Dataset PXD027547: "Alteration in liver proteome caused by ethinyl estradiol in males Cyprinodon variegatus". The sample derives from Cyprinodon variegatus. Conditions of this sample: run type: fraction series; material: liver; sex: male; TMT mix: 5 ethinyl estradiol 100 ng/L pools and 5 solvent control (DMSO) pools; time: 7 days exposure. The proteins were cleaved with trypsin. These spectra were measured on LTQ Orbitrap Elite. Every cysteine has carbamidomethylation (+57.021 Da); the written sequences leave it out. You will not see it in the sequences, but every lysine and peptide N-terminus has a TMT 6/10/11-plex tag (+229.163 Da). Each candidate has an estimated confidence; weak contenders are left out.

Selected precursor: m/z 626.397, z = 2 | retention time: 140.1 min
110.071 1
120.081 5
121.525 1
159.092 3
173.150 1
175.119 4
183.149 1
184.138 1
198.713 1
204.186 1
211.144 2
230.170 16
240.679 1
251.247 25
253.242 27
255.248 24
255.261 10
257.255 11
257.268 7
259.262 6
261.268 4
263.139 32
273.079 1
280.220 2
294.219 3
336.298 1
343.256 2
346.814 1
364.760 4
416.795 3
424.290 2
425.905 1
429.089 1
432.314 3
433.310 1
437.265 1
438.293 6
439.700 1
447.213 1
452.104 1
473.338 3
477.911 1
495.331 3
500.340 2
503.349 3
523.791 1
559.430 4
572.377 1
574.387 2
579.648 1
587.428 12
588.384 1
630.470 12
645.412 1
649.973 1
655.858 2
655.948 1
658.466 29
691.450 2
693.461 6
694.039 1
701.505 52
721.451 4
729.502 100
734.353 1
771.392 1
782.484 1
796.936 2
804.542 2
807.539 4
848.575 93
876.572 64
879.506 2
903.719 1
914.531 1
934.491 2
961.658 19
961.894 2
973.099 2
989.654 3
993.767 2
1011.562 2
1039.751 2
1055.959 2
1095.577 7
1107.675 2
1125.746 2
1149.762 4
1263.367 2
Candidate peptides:
- KAAFLPF (confidence 80%)
Neutral mass: 1250.779 Da
Peak identities: 263.139 y2 | 587.428 b1 | 658.466 b2 | 729.502 b3 | 876.572 b4 | 989.654 b5 | 495.331 b5^2 | 559.430 a1 | 630.470 a2 | 701.505 a3 | 848.575 a4 | 961.658 a5 | 183.149 int(LP-CO) | 211.144 int(LP) | 120.081 imm(F) | 230.170 cleaved tag